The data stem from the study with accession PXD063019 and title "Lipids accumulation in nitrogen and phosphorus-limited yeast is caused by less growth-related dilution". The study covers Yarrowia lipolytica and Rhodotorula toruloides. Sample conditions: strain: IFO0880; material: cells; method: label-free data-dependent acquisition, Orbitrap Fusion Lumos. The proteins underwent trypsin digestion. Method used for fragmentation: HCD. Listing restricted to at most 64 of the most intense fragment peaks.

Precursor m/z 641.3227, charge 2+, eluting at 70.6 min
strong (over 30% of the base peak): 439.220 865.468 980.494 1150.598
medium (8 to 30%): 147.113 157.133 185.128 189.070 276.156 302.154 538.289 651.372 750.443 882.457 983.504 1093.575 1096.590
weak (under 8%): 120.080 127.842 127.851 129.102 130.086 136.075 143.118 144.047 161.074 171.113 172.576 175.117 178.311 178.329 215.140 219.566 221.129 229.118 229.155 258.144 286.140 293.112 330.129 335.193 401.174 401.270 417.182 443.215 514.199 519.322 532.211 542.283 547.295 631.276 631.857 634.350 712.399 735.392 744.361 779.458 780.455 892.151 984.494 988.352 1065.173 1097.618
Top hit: MGIDDVLVYEK
Match confidence: 0.99
Formula: C57H92N12O19S
Error: -1.1 ppm
Matched intensity: 74%
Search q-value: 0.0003
Neutral mass: 1280.631 Da
Order taken from the database: none
Peak labels:
147.11  y1
276.16  y2
439.22  y3
538.29  y4
651.37  y5
750.44  y6
865.47  y7
980.49  y8
1093.58  y9
547.30  y9(2+)
1150.60  y10
189.07  b2
302.15  b3
417.18  b4
532.21  b5
631.28  b6
744.36  b7
129.10  y1-H2O
130.09  y1-NH3
258.14  y2-H2O
634.35  y5-NH3
514.20  b5-H2O
161.07  a2
143.12  int. GI-CO
171.11  int. GI
229.12  int. ID
286.14  int. GID
293.11  int. YE
330.13  int. DDV
443.22  int. IDDV
136.08  immonium Y